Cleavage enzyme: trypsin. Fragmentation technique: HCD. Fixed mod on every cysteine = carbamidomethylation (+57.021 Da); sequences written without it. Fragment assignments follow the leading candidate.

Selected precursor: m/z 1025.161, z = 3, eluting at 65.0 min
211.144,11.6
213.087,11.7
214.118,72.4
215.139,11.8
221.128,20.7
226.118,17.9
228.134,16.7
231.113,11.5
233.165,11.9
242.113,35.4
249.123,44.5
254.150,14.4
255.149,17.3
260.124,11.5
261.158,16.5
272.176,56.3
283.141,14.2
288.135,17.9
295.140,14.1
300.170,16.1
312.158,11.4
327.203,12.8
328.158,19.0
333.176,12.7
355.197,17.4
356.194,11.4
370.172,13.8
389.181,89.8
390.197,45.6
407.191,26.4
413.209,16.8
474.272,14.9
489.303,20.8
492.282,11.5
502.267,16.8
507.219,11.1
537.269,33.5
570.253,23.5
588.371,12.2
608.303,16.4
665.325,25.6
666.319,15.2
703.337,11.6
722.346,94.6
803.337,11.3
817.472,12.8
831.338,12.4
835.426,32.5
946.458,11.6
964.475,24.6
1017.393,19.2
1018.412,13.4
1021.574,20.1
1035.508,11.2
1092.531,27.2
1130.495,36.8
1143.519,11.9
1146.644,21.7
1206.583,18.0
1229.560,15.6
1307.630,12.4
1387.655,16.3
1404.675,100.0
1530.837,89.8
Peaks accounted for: 1404.675 = y15 | 722.346 = y8 | 214.118 = internal VN | 272.176 = a2 | 390.197 = y4 | 1130.495 = b11 | 242.113 = internal GPS | 537.269 = y5 | 835.426 = y9 | 1092.531 = y12 | 665.325 = y7 | 964.475 = y10 | 570.253 = internal PTNGAE | 1206.583 = y13 | 355.197 = internal IGPS | 228.134 = internal NI | 608.303 = y6 | 1387.655 = y29^2 | 300.170 = b2 | 1229.560 = b12 | 370.172 = internal PTNG | 327.203 = internal IVN | 333.176 = y3 | 1307.630 = y14 | 211.144 = internal IP | 946.458 = y10-H2O | 1035.508 = y11
Match: WIGPSGSDCGIVNVNIPTNGAEIGGAFGGEK (prob. 0.99)
Mods: only the fixed ones
Formula: C133H205N37O45S
Calculated mass: 3072.4611 Da
Intensity explained: 52%
Bonds covered: 16 of 30
Neutral mass: 3072.461 Da
Residues whose order the peaks leave open: W1-I2, G3-I11, N13-I16, G29-K31